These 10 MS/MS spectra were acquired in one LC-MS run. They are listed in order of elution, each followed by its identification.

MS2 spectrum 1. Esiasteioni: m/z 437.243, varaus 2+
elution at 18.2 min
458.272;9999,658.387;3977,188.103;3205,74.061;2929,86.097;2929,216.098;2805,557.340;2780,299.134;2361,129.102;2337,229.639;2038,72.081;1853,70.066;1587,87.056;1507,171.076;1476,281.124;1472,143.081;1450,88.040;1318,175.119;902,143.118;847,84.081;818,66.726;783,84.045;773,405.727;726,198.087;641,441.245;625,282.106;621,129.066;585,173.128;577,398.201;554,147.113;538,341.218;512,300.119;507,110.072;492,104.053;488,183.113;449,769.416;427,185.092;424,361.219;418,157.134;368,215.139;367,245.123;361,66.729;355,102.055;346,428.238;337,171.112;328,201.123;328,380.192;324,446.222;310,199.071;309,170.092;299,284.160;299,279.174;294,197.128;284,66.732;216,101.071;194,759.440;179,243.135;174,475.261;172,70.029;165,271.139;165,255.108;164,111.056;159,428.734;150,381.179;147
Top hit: NTTVPVSR
Posterior probability: 99%
Protein: Cytosolic heat shock protein 70 (GL50803_0088765, A8BCR6) | Protein positions: 425-432
Identified fragments: 458.272 (y4) | 658.387 (y6) | 188.103 (a2) | 74.061 (T immonium) | 216.098 (b2) | 557.340 (y5) | 299.134 (b3-H2O) | 229.639 (y4(2+)) | 72.081 (V immonium) | 70.066 (P immonium) | 87.056 (a1) | 175.119 (y1) | 198.087 (b2-H2O) | 441.245 (y4-NH3) | 173.128 (internal TV-CO) | 398.201 (b4-H2O) | 300.119 (b3-NH3) | 183.113 (internal TV-H2O) | 361.219 (y3) | 245.123 (y2-NH3) | 428.238 (parent-H2O(2+)) | 201.123 (internal TV) | 199.071 (b2-NH3) | 284.160 (internal PVS) | 279.174 (y5(2+)) | 197.128 (internal VP) | 759.440 (y7) | 428.734 (parent-NH3(2+))

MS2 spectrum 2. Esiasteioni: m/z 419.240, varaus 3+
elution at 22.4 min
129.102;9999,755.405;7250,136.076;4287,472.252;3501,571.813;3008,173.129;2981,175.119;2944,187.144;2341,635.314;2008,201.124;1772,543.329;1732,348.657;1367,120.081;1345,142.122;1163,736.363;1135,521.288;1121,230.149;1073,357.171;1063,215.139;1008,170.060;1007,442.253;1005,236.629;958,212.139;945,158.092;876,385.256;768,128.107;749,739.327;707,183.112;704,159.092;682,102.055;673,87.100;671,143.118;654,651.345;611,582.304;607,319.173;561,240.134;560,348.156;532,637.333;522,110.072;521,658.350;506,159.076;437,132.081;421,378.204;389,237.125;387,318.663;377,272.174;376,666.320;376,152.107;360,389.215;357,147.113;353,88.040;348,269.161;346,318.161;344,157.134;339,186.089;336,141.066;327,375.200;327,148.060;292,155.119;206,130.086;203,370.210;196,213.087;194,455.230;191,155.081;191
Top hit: ITGTKPDGTPIR
Posterior probability: 99%
Protein: PPi-type phosphoenolpyruvate carboxykinase lobe 2 domain-containing protein (GL50803_00101278, A8BEQ2) | Protein positions: 942-953
Identified fragments: 755.405 (y7) | 571.813 (y11(2+)) | 175.119 (y1) | 187.144 (a2) | 543.329 (y5) | 521.288 (y10(2+)) | 215.139 (b2) | 442.253 (y8(2+)) | 158.092 (y1-NH3) | 385.256 (y3) | 658.350 (y6) | 378.204 (y7(2+)) | 88.040 (D immonium)

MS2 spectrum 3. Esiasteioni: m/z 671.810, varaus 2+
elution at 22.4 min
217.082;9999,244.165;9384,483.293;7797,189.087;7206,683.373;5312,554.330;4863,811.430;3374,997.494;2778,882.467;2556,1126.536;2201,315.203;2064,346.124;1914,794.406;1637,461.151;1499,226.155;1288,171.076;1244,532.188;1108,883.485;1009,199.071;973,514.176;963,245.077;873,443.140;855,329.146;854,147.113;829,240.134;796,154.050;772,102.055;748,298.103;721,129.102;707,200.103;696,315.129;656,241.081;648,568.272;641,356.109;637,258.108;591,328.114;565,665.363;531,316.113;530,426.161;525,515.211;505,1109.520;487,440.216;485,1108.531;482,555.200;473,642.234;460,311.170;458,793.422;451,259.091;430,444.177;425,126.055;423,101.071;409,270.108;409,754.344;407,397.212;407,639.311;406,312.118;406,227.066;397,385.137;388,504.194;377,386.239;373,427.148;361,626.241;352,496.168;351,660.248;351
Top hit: SEEDAQEAPAAPK
Posterior probability: 99%
Protein: Elongation factor 1-gamma (GL50803_0012102, A8BFR0) | Protein positions: 223-235
Identified fragments: 217.082 (b2) | 244.165 (y2) | 483.293 (y5) | 189.087 (a2) | 683.373 (y7) | 554.330 (y6) | 811.430 (y8) | 997.494 (y10) | 882.467 (y9) | 1126.536 (y11) | 315.203 (y3) | 346.124 (b3) | 794.406 (y8-NH3) | 461.151 (b4) | 226.155 (y2-H2O) | 532.188 (b5) | 199.071 (b2-H2O) | 514.176 (b5-H2O) | 245.077 (internal ED) | 443.140 (b4-H2O) | 329.146 (internal AQE) | 147.113 (y1) | 240.134 (internal APA) | 102.055 (E immonium) | 298.103 (internal EDA-H2O) | 129.102 (y1-H2O) | 200.103 (internal AQ) | 315.129 (internal DAQ) | 241.081 (internal EE-H2O) | 258.108 (internal QE) | 328.114 (b3-H2O) | 665.363 (y7-H2O) | 316.113 (internal EDA) | 1109.520 (y11-NH3) | 1108.531 (y11-H2O) | 642.234 (b6-H2O) | 311.170 (internal APAA) | 793.422 (y8-H2O) | 259.091 (internal EE) | 101.071 (Q immonium) | 397.212 (y8-H2O(2+)) | 227.066 (internal ED-H2O) | 504.194 (a5) | 386.239 (y4) | 660.248 (b6)

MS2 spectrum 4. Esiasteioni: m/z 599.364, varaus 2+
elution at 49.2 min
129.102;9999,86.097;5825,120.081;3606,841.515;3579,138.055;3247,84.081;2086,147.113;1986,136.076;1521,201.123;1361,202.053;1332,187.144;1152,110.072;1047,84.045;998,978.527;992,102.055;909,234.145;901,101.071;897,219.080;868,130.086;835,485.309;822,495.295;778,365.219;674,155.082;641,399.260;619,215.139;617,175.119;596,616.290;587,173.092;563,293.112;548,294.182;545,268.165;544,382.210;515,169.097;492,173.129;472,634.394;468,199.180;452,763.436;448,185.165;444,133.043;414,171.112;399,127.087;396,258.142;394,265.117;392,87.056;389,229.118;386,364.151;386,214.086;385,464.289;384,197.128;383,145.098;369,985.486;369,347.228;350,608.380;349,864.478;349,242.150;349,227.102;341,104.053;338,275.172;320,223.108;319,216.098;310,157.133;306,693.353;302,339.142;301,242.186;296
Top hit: DLKPANVLISK
Posterior probability: 95%
Protein: non-specific serine/threonine protein kinase (GL50803_00101534, A8B8Y7) | Protein positions: 158-168
Identified fragments: 129.102 (y1-H2O) | 86.097 (L/I immonium) | 841.515 (y8) | 84.081 (K-NH3 immonium) | 147.113 (y1) | 201.123 (a2) | 234.145 (y2) | 130.086 (y1-NH3) | 485.309 (y9(2+)) | 495.295 (internal PANVL) | 382.210 (internal PANV) | 87.056 (N immonium) | 229.118 (b2) | 347.228 (y3) | 608.380 (internal PANVLI)

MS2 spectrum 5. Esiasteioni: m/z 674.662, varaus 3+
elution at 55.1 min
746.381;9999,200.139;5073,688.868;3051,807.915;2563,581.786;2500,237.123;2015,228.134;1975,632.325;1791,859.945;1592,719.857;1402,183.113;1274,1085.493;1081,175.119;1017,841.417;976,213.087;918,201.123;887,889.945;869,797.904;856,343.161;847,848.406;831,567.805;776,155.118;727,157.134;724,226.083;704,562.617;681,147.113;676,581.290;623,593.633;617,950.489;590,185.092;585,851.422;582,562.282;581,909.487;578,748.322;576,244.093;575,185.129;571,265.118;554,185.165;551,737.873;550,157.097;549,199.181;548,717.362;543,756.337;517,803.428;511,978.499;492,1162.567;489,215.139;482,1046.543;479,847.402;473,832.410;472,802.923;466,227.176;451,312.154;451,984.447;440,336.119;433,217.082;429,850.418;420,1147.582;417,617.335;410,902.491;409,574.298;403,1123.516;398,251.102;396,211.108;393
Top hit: ENPSGVGAYTHSQGYLSVR
Posterior probability: 90%
Protein: Alanine aminotransferase (GL50803_0012150, A8BW60) | Protein positions: 111-129
Identified fragments: 719.857 (y13(2+)) | 175.119 (y1) | 841.417 (y16(2+)) | 889.945 (y17(2+)) | 797.904 (y15(2+)) | 226.083 (b2-H2O) | 593.633 (y17(3+)) | 909.487 (y8) | 244.093 (b2) | 1046.543 (y9) | 832.410 (y16-H2O(2+)) | 1147.582 (y10) | 574.298 (y10(2+))

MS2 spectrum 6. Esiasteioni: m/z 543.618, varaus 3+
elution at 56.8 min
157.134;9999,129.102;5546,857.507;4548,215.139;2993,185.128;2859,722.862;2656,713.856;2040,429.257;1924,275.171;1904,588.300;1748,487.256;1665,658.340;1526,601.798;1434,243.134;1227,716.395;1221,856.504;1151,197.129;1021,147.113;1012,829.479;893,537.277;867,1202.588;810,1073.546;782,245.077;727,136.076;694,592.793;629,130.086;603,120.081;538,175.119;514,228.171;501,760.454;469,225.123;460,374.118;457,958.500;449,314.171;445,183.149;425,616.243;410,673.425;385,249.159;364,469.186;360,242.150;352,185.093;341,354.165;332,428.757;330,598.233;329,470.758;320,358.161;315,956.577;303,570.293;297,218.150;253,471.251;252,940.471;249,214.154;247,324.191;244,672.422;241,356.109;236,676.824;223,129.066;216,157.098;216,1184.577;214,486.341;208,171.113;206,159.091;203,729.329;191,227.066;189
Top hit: AIEIEDELKTPDGAK
Posterior probability: 99%
Protein: Alanine aminotransferase (GL50803_0012150, A8BW60) | Protein positions: 31-45
Identified fragments: 157.134 (a2) | 129.102 (y1-H2O) | 215.139 (internal IE-CO) | 185.128 (b2) | 722.862 (y13(2+)) | 713.856 (y13-H2O(2+)) | 275.171 (y3) | 588.300 (y6) | 487.256 (y5) | 658.340 (y12(2+)) | 601.798 (y11(2+)) | 243.134 (internal IE) | 716.395 (y7) | 147.113 (y1) | 829.479 (y8) | 537.277 (y10(2+)) | 1202.588 (y11) | 1073.546 (y10) | 245.077 (internal ED) | 592.793 (y11-H2O(2+)) | 130.086 (y1-NH3) | 225.123 (internal IE-H2O) | 374.118 (internal EDE) | 314.171 (b3) | 470.758 (y9-H2O(2+)) | 358.161 (internal IED) | 570.293 (y6-H2O) | 218.150 (y2) | 471.251 (y9-NH3(2+)) | 356.109 (internal EDE-H2O) | 129.066 (internal GA) | 1184.577 (y11-H2O) | 227.066 (internal ED-H2O)

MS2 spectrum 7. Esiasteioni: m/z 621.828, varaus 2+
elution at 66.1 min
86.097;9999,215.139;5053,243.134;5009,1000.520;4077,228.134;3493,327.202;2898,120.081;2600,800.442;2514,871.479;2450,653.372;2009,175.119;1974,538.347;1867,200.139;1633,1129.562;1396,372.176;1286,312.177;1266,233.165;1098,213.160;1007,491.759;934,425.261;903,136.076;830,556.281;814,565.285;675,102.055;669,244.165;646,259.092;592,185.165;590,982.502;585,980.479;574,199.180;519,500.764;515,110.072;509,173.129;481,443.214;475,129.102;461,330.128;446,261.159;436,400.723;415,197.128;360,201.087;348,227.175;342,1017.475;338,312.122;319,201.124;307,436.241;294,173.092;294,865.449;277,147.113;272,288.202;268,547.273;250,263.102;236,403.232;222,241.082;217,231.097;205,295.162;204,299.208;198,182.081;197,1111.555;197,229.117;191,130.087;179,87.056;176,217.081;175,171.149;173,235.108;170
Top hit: IEEAFDLLHR
Posterior probability: 99%
Protein: pyruvate dehydrogenase (NADP(+)) (GL50803_00114609, E2RTZ1) | Protein positions: 250-259
Identified fragments: 86.097 (L/I immonium) | 215.139 (a2) | 243.134 (b2) | 1000.520 (y8) | 120.081 (F immonium) | 800.442 (y6) | 871.479 (y7) | 653.372 (y5) | 175.119 (y1) | 538.347 (y4) | 1129.562 (y9) | 372.176 (b3) | 312.177 (y2) | 491.759 (y8-H2O(2+)) | 425.261 (y3) | 556.281 (y9-H2O(2+)) | 565.285 (y9(2+)) | 102.055 (E immonium) | 259.092 (internal EE) | 982.502 (y8-H2O) | 199.180 (internal LL-CO) | 500.764 (y8(2+)) | 110.072 (H immonium) | 443.214 (b4) | 330.128 (internal EEA) | 400.723 (y6(2+)) | 201.087 (internal EA) | 227.175 (internal LL) | 201.124 (internal DL-CO) | 436.241 (y7(2+)) | 173.092 (internal EA-CO) | 263.102 (internal FD) | 241.082 (internal EE-H2O) | 231.097 (internal EE-CO) | 1111.555 (y9-H2O) | 229.117 (internal DL) | 235.108 (internal FD-CO)

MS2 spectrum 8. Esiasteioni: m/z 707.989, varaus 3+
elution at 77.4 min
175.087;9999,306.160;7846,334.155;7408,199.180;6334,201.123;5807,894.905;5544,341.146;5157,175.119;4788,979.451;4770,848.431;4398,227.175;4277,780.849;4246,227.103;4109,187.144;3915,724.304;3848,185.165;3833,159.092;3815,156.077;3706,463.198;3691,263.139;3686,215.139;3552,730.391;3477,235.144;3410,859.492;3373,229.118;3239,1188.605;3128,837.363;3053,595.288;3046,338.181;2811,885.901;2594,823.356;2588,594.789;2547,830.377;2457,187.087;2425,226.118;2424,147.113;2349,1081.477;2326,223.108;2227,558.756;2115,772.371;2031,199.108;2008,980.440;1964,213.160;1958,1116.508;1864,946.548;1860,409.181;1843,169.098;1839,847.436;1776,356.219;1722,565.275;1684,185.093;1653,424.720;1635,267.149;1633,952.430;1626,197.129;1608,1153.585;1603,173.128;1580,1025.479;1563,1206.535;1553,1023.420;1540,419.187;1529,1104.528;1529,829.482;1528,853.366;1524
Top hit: FWEVISDEHGVDPSGEYR
Posterior probability: 99%
Identified fragments: 306.160 (a2) | 334.155 (b2) | 894.905 (y16(2+)) | 175.119 (y1) | 979.451 (y9) | 780.849 (y14(2+)) | 724.304 (y13(2+)) | 159.092 (W immonium) | 463.198 (b3) | 338.181 (y2) | 885.901 (y16-H2O(2+)) | 823.356 (y7) | 830.377 (y15(2+)) | 558.756 (y10(2+)) | 1116.508 (y10) | 409.181 (internal HGVD)

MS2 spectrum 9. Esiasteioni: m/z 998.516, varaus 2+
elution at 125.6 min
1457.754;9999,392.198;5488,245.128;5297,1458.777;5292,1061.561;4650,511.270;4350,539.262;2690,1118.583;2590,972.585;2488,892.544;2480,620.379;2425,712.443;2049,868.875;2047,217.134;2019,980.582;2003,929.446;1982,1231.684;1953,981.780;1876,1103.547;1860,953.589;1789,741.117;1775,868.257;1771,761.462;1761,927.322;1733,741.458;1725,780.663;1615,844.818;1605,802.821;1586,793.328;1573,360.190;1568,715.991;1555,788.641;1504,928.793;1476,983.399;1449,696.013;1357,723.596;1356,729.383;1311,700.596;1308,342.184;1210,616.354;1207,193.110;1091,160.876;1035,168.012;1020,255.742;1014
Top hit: FPFFPELGPSNFQDLLK
Posterior probability: 90%
Protein: protein disulfide-isomerase (GL50803_009413, E2RTZ3) | Protein positions: 210-226
Identified fragments: 1457.754 (y13) | 392.198 (b3) | 245.128 (b2) | 1061.561 (y9) | 511.270 (a4) | 539.262 (b4) | 1118.583 (y10) | 217.134 (a2) | 1231.684 (y11) | 729.383 (y13(2+))

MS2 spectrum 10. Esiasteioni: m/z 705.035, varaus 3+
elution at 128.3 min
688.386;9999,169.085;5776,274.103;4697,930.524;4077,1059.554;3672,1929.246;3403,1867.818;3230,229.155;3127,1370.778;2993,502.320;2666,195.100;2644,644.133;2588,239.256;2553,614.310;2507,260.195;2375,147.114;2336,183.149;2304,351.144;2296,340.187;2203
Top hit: SADINLETPIEEIADEIIK
Posterior probability: 90%
Protein: Uncharacterized protein (GL50803_0010232, A8BUQ3) | Protein positions: 208-226
Identified fragments: 688.386 (y6) | 274.103 (b3) | 930.524 (y8) | 1059.554 (y9) | 502.320 (y4) | 614.310 (b6) | 260.195 (y2) | 147.114 (y1) | 340.187 (internal PIE)

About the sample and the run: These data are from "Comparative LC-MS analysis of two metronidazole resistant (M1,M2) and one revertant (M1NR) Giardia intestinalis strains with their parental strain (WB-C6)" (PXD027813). Species sampled: Giardia lamblia ATCC 50803. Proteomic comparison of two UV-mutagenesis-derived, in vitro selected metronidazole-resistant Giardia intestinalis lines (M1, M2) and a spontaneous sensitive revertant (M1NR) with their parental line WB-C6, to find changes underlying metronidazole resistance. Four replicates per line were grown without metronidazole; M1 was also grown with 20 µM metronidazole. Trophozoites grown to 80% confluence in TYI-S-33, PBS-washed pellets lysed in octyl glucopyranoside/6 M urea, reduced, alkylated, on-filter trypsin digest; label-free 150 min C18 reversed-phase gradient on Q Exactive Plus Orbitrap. Recorded for this sample: material: trophozoite cells; medium: TYI-S-33; strain: WB-C6; genotype: parental, metronidazole sensitive. The digestion used trypsin. Mass spectrometer: Q Exactive Plus. Fragmentation method: HCD.